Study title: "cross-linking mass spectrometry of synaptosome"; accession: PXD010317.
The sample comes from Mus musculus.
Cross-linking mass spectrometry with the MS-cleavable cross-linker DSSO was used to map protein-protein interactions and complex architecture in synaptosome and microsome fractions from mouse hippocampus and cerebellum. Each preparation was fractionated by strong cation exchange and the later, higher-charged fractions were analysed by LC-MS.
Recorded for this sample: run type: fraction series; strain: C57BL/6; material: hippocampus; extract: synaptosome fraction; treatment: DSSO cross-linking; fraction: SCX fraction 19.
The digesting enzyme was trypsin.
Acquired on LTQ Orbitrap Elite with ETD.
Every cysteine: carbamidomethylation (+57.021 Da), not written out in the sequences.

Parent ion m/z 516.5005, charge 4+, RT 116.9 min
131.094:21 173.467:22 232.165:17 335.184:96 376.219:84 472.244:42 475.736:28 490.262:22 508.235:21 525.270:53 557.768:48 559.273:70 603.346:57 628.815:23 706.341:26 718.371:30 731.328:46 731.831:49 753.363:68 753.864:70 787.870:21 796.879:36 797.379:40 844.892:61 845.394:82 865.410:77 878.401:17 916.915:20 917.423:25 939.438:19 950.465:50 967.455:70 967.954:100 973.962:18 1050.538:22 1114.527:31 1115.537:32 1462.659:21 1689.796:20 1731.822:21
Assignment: TLSGNIDCHVFPFSHFGK [confident]
Theoretical neutral mass: 2061.9731 Da; Precursor error: -0.1 ppm; Matched intensity: 93%; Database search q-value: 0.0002; Organism: Mus musculus
Annotated peaks: 131.094 is z1, 232.165 is c2, 335.184 is z3, 376.219 is c4, 472.244 is z4, 475.736 is z8^2, 490.262 is c5, 508.235 is c9^2, 525.270 is z9^2, 557.768 is c10^2, 559.273 is z5, 603.346 is c6, 706.341 is z6, 718.371 is c7, 731.328 is z12^2, 731.831 is z12^2+i, 753.363 is c13^2, 753.864 is c13^2+i, 787.870 is z13^2, 796.879 is c14^2, 797.379 is c14^2+i, 844.892 is z14^2, 845.394 is z14^2+i, 865.410 is c15^2, 878.401 is c8, 916.915 is z16^2, 917.423 is z16^2+i, 950.465 is z8, 967.455 is c17^2, 967.954 is c17^2+i, 1050.538 is z9+H, 1114.527 is c10, 1115.537 is c10+i, 1462.659 is z12+H